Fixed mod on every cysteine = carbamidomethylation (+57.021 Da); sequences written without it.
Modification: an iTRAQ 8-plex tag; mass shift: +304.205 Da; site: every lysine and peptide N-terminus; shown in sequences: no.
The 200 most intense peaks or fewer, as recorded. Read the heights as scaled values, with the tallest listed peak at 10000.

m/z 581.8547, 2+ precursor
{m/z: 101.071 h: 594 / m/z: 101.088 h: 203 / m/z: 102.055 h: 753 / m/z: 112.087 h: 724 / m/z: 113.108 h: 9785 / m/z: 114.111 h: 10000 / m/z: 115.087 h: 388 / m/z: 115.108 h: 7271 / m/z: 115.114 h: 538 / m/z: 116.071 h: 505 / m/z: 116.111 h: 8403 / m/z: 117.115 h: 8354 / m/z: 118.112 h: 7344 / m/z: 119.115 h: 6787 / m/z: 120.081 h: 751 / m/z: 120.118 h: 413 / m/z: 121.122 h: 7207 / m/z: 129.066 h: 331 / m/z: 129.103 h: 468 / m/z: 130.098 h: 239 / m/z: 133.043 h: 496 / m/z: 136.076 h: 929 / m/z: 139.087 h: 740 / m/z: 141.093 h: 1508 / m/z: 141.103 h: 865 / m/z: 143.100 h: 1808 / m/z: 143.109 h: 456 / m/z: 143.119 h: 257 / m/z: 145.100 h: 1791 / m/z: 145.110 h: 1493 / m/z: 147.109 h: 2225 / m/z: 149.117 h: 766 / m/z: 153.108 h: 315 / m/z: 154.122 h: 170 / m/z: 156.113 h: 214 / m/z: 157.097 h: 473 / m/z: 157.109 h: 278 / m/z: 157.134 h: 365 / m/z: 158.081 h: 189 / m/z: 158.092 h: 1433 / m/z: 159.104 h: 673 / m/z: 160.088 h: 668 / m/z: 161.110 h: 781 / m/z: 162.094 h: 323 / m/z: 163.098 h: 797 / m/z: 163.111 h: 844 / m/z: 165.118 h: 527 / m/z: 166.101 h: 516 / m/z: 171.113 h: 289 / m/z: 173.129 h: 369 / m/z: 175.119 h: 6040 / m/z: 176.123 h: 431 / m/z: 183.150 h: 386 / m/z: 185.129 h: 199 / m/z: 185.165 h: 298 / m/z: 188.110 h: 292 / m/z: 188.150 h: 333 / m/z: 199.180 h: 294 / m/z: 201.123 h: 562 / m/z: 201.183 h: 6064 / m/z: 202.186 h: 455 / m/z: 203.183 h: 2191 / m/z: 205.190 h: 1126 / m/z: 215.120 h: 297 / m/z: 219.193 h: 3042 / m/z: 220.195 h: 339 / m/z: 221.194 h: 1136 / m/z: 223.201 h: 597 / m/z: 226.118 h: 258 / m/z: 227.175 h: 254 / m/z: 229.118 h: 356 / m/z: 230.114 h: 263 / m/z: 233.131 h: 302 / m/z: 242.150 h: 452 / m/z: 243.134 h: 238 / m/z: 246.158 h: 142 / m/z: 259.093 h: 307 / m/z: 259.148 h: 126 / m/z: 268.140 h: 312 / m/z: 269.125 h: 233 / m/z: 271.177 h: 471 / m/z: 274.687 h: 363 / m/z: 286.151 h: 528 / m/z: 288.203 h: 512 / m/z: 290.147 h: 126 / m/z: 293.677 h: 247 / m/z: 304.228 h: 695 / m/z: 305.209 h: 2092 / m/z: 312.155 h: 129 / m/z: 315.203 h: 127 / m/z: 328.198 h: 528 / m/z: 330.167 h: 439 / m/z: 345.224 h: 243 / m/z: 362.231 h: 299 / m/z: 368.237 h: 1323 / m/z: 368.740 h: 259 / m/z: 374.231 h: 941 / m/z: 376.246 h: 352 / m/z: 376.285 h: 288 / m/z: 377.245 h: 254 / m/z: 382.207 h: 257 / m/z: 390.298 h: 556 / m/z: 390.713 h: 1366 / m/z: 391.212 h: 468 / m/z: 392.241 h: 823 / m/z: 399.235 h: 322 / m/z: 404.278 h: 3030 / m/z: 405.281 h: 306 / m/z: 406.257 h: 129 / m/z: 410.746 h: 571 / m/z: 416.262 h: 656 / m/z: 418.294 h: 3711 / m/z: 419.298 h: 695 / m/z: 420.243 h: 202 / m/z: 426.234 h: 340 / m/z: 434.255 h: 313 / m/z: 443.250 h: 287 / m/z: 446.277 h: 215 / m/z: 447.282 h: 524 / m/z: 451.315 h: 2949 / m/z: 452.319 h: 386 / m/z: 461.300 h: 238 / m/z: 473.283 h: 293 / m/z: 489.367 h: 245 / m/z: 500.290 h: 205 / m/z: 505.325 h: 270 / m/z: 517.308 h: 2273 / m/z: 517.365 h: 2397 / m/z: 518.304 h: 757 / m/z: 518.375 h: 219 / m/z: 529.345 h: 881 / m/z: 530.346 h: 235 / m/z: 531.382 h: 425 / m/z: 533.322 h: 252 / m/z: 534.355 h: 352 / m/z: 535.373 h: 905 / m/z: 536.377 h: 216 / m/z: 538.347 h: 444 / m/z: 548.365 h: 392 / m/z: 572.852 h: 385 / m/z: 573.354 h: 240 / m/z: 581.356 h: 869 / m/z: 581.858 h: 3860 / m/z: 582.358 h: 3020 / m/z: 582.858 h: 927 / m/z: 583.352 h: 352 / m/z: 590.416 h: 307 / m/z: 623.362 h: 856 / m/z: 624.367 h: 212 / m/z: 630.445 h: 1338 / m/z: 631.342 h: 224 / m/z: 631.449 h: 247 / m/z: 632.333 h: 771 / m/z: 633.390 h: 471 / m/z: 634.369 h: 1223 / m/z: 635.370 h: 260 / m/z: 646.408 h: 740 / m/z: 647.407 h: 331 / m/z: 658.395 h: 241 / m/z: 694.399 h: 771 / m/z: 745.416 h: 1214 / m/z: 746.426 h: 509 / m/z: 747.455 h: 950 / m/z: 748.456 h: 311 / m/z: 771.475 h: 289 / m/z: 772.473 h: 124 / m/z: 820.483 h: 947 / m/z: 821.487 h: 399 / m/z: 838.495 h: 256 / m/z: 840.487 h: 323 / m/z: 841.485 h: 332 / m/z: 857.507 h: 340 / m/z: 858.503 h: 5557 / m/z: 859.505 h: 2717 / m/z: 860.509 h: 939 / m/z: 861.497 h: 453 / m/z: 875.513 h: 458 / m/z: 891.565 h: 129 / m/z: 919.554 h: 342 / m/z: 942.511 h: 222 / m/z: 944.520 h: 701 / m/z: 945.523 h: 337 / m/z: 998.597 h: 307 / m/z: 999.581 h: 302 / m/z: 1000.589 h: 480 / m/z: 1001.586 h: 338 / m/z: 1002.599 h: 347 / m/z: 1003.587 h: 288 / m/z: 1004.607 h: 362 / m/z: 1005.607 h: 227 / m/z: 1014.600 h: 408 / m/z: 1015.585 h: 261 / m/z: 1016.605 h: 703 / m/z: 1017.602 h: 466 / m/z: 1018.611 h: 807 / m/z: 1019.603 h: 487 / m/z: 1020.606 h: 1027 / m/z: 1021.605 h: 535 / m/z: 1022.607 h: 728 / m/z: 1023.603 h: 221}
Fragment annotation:
175.119,y1
288.203,y2
345.224,y3
416.262,y4
517.308,y5
632.333,y6
745.416,y7
418.294,b1
531.382,b2
646.408,b3
747.455,b4
875.513,b6
157.109,y1-H2O
158.092,y1-NH3
271.177,y2-NH3
328.198,y3-NH3
399.235,y4-NH3
857.507,b6-H2O
390.298,a1
572.852,p-H2O++
581.858,p++
230.114,int. TAG
242.150,int. AGI
312.155,int. IDT-H2O
330.167,int. IDT
112.087,immonium R-NH3
113.108,reporter
114.111,reporter
115.108,reporter
115.114,reporter
116.111,reporter
117.115,reporter
118.112,reporter
119.115,reporter
120.118,reporter
121.122,reporter
176.123,y1 isotope
419.298,b1 isotope
573.354,p-H2O++ isotope
582.358,p++ isotope
582.858,p++ 2nd isotope
647.407,b3 isotope
746.426,y7 isotope
748.456,b4 isotope
Call: LIDTAGIR
Probability: 0.99
Could also be: n/a
Modified residues: only the fixed ones | Monoisotopic mass: 1161.7024 Da | Precursor error: -6.5 ppm | Matched intensity: 49% | Backbone bonds with an ion: 7 of 7 | Observed mass: 1161.695 Da

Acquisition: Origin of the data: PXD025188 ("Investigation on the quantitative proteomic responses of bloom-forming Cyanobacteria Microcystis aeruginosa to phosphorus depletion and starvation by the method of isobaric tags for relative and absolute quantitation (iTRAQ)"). The sample derives from Microcystis aeruginosa. Experimental condition: strain: FACHB-905; material: cells; medium: BG-11 with varied phosphorus; time: 7 days; mixed conditions: phosphorus 5.4 mg/L (2 replicates), 0.054 mg/L (3 replicates), 0 mg/L (3 replicates); fraction: SCX fraction 5. The digestion used trypsin. Which instrument and fragmentation? Q Exactive HF and HCD.